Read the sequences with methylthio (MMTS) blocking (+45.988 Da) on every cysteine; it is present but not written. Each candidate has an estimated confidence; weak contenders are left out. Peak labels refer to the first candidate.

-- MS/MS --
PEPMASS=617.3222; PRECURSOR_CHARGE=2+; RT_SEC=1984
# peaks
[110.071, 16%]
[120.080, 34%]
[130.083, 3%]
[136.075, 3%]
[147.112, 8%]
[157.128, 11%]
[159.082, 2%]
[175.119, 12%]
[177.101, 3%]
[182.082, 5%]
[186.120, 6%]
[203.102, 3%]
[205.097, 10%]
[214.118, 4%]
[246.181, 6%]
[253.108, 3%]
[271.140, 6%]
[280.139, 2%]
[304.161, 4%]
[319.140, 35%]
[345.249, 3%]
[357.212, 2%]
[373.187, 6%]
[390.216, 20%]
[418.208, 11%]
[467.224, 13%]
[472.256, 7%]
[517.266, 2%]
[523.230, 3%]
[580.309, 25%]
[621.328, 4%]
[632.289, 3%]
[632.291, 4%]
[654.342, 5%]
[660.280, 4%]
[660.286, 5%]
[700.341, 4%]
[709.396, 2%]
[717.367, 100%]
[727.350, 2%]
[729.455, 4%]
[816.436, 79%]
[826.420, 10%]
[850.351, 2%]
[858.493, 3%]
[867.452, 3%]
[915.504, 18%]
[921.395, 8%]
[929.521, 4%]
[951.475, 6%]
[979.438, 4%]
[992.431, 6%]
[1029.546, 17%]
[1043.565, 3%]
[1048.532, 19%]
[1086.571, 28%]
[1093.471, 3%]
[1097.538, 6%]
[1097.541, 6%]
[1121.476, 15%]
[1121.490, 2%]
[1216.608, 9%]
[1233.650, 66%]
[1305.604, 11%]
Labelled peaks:
- 175.119: y1
- 304.161: y2
- 467.224: y3
- 580.309: y4
- 717.367: y5
- 816.436: y6
- 915.504: y7
- 1029.546: y8
- 1086.571: y9
- 205.097: b2
- 319.140: b3
- 418.208: b4
- 654.342: b6
- 700.341: y5-NH3
- 177.101: a2
- 390.216: a4
- 214.118: NV internal
- 271.140: GNV internal
- 110.071: H immonium
- 120.080: F immonium
- 136.075: Y immonium
Interpretation: FGNVVHLYER [near certain, 99%]
Share of listed intensity explained: 61%; Backbone bonds with an ion: 9 of 9; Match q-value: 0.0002; Protein: Pyruvate carboxylase (Pc, A0AAD8CRJ9); Order taken from the database: none
Further peaks fit a co-eluting peptide: AAHDAGHFNAEIAAVEVK (3+, m/z 617.31): y1 147.112, y2 246.181, b3 280.139, b7 660.286, y7 729.455, y8 858.493, b9 921.395, b10 992.431, y10 1043.565, b11 1121.476, b13 1305.604

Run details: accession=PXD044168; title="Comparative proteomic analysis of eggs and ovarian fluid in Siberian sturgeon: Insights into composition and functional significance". The sample originates from Acipenser baerii. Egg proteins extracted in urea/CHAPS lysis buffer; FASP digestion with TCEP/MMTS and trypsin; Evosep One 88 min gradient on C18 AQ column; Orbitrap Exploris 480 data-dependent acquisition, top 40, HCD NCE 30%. The protease here was trypsin. Analysis was carried out on Orbitrap Exploris 480.